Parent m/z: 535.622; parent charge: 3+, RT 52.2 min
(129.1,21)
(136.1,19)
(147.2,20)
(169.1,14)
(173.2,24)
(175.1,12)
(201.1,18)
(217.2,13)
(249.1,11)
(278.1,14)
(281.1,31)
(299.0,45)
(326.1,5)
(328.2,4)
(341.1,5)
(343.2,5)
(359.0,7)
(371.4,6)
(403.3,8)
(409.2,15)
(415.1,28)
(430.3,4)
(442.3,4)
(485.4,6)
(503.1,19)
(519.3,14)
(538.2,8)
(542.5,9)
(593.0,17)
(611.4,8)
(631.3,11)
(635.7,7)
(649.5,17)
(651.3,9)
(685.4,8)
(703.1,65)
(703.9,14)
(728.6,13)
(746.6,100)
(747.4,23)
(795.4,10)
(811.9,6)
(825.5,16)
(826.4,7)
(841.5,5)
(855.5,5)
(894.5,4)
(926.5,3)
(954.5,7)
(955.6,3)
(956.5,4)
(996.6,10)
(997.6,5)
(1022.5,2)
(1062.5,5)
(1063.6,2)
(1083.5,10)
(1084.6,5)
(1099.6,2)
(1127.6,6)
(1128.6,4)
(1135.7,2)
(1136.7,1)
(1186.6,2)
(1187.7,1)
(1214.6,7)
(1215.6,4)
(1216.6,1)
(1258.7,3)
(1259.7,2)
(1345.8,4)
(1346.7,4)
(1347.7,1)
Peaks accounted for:
| m/z | ion |
|---|---|
| 129.1 | y1-18 |
| 147.2 | y1 |
| 173.2 | a2 |
| 201.1 | b2 |
| 278.1 | y2 |
| 326.1 | y5^2 |
| 371.4 | b7^2 |
| 409.2 | y3 |
| 538.2 | y4 |
| 651.3 | y5 |
| 703.1 | y12^2 |
| 746.6 | y13^2 |
| 855.5 | b8 |
| 954.5 | b9 |
| 955.6 | b9 M+1 |
| 1062.5 | y9 |
| 1063.6 | y9 M+1 |
Proposed sequence: LSSVRPTNVLEMMK 99%
PTMs: none
Calculated monoisotopic mass: 1603.8426 Da
Matched intensity: 39%
Backbone bonds with an ion: 10 of 13
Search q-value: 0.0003
Species: Homo sapiens
Stretches of unproven order: S3-R5, P6-T7

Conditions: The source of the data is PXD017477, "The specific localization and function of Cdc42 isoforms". Species: Homo sapiens. Recorded for this sample: strain: HEK; material: cell lysate; extract: GFP-Trap immunoprecipitation, on-bead trypsin/LysC digest; time: 2 days after transfection. The digesting enzyme was trypsin. Spectra from Orbitrap Fusion, fragmentation method HCD. Low-resolution MS/MS; allow 0.5 m/z on fragment masses.